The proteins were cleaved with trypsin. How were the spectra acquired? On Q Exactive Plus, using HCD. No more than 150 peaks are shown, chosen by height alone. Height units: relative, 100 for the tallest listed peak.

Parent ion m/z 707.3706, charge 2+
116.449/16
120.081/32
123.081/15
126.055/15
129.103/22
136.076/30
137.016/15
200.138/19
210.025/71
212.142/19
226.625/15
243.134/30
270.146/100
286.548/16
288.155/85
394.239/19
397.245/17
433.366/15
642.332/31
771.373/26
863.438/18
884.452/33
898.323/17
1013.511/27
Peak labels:
243.134,internal IE
270.146,b3-H2O
288.155,b3
642.332,y7
771.373,y8
884.452,y9
1013.511,y10
Ranking:
#1 SSIIEIEGSANSAK(+8.01): probable, 90%
Elemental formula: C52[13C]6H100N14[15N]2O24
Explained intensity: 47%
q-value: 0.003
Observed mass: 1412.727 Da
Stretches of unproven order: S1-I3, G8-K14